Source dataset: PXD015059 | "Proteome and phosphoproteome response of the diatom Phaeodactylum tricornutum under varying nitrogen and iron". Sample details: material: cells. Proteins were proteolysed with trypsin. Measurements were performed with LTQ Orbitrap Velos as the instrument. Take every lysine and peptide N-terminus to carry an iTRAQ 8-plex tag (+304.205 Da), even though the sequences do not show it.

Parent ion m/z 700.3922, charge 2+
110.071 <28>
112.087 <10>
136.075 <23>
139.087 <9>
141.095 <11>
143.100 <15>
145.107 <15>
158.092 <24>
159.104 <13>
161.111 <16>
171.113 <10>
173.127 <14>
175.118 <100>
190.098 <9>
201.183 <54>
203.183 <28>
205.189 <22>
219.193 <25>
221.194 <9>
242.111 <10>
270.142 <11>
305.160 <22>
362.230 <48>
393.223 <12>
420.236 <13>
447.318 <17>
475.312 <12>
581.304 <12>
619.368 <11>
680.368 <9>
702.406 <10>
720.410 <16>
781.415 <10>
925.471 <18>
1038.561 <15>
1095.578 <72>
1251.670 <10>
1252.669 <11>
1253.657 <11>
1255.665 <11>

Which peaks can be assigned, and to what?
175.118 y1 +R; 393.223 y3 +AF; 581.304 y5 +ST; 680.368 y6 +V; 781.415 y7 +T; 925.471 y9 +GS; 1038.561 y10 +L; 362.230 b1 +G; 475.312 b2 +L; 619.368 b4 +GS; 720.410 b5 +T; 158.092 y1-NH3; 305.160 y2-NH3; 702.406 b5-H2O; 447.318 a2; 171.113 int LG; 112.087 immonium R-NH3

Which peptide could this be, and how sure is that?
GLGSTVSTAFR
ID confidence: 99%
Also possible: none

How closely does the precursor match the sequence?
The calculated value is m/z 700.3960, and the resulting error is -5.4 ppm.

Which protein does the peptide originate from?
Acyl-coenzyme A dehydrogenase (PHATRDRAFT_11014, B7FTR6), residues 506 to 516.